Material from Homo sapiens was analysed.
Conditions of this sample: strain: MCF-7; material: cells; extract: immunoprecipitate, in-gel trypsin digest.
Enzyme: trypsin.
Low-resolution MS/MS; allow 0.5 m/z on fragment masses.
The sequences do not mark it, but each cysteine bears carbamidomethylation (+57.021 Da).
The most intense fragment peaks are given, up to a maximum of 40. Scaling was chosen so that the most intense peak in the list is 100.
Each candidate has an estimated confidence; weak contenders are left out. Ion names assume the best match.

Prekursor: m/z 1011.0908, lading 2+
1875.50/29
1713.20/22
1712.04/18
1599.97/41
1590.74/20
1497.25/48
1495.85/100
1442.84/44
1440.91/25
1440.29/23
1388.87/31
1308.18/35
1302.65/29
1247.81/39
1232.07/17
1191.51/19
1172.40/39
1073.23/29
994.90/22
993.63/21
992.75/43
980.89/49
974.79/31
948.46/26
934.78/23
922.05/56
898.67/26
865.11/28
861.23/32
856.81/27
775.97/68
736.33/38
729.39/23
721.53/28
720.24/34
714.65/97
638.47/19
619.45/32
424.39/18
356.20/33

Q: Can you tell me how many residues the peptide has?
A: Length: 17 residues.

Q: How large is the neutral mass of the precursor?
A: 2020.167 Da, obtained as 2 × (m/z − 1.00728).

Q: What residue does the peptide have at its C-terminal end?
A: The residue is lysine (K).

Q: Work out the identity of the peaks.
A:
714.65: y5
861.23: y6
974.79: y7
1172.40: y9
1495.85: y12
736.33: b7
948.46: b9
1712.04: b15
1713.20: b15 isotope

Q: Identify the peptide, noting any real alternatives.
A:
* VLAELPIIVVLM(ox)YQLYK | 0.99

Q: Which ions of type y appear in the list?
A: y5, y6, y7, y9 and y12.

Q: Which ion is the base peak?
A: The ion at m/z 1495.85 is y12, corresponding to the last 12 residues (PIIVVLMYQLYK), charge 1+.

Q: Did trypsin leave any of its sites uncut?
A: There are none.